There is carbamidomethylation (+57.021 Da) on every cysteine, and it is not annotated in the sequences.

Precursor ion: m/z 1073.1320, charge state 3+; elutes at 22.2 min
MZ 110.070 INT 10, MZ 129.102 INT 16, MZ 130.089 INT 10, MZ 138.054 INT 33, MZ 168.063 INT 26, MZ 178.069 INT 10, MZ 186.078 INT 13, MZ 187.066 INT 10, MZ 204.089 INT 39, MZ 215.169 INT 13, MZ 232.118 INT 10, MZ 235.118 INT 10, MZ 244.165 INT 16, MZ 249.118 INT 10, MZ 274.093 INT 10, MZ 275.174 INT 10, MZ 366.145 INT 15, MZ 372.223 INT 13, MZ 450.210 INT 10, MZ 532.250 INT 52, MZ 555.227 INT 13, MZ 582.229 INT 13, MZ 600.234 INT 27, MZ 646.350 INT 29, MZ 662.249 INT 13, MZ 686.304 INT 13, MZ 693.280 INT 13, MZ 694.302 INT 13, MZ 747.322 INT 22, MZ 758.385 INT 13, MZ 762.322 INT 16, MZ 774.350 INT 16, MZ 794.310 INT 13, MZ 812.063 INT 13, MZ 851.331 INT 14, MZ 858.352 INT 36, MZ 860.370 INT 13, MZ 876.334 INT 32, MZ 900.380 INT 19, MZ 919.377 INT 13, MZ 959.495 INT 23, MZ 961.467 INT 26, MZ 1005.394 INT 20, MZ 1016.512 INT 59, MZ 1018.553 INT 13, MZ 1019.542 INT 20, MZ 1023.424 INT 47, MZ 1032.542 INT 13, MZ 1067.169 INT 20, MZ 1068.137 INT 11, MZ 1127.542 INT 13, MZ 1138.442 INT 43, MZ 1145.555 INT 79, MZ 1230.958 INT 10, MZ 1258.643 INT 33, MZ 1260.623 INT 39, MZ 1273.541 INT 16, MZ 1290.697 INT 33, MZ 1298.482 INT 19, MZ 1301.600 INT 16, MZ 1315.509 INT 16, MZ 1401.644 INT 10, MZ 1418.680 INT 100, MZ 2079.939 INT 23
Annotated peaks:
244.165 y2 +PK
372.223 y3 +Q
532.250 y4 +C
959.495 y9
1016.512 y10 +G
1145.555 y11 +E
1258.643 y12 +L
1418.680 y13 +C
2079.939 y18
600.234 b5
747.322 b6 +F
1023.424 b8 +EF
1138.442 b9 +D
1298.482 b10 +C
129.102 y1-H2O
1127.542 y11-H2O
1401.644 y13-NH3
582.229 b5-H2O
858.352 b7-H2O
1005.394 b8-H2O
110.070 imm. H
Best match: EFGEHFEFDCKNCVCLEGGSGIICQPK - 0.99
Modified residues: only the fixed ones | Precursor mass error: -1.0 ppm | Matched intensity: 48% | Bond coverage: 13 of 26 | Protein: Mucin-2 (MUC2, Q02817) | Taxon: Homo sapiens

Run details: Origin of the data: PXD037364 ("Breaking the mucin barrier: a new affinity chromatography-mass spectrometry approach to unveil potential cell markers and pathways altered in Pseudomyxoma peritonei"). The study covers Homo sapiens and Trypanosoma cruzi cruzi. The study develops an affinity chromatography protocol to deplete glycoproteins, albumin and immunoglobulins from mucinous pseudomyxoma peritonei tumours so that their proteome can be measured. Soft and hard mucin samples from low- and high-grade tumours were compared with control appendix and normal colon tissue by SWATH label-free quantification. Digest: trypsin. Spectrometer: TripleTOF 6600.